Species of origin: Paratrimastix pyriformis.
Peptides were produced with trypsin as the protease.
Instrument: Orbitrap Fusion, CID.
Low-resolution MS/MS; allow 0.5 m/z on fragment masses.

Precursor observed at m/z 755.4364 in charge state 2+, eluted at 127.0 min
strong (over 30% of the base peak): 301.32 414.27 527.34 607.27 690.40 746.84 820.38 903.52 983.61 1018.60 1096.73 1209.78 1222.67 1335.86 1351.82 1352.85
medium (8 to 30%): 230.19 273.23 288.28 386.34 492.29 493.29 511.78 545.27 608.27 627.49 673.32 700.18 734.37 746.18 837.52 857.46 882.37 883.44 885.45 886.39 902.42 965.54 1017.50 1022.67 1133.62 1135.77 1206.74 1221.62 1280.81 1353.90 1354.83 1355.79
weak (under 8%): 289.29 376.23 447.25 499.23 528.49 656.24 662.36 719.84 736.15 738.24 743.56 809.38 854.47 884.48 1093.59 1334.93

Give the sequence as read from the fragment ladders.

For the precursor at m/z 755.4364 in charge state 2+, the neutral mass is 1508.858 Da.

y-ion series, C-terminus onward, starting at 19.018 (water plus a proton):
y ion 545.27: +526.25 = a gap, not read here
y ion 673.32: +128.05 = Q
y ion 820.38: +147.06 = F
y ion 983.61: +163.23 = Y
y ion 1096.73: +113.12 = L/I
y ion 1209.78: +113.05 = L/I
Subtract the last y ion from the whole peptide (MH+): 300.09 = A with the terminal +229.16

b ladder as read from the N-terminus, with a proton (1.007) as the base:
b1 301.32: +300.31 = A with the terminal +229.16
b2 414.27: +112.95 = L/I
b3 527.34: +113.07 = L/I
b4 690.40: +163.06 = Y
b5 837.52: +147.12 = F
b7 1022.67: +185.15 = a gap, perhaps A + N, or G + Q
b8 1135.77: +113.10 = L/I
b9 1206.74: +70.97 = A
b10 1335.86: +129.12 = E
Final b -> MH+ less water: 155.99 = R

Joining the ladders at b 1022.67 and y 545.27: 57.07 = G

The peptide [TMT6plex]-ALLYFQGLAER is the match, with a theoretical mass of 1508.855 Da. Telling L from I takes more than these masses.

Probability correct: 99%
Fragment annotation: 273.23 = a1+ or y5++, 301.32 = b1+, 386.34 = a2+, 414.27 = b2+, 492.29 = y8++, 527.34 = b3+, 545.27 = y5+, 656.24 = y6-NH3+, 662.36 = a4+, 673.32 = y6+, 690.40 = b4+, 746.84 = prec-H2O++, 820.38 = y7+, 837.52 = b5+, 965.54 = b6+ or y8-H2O+, 983.61 = y8+, 1022.67 = b7+, 1096.73 = y9+, 1135.77 = b8+, 1206.74 = b9+, 1209.78 = y10+, 1335.86 = b10+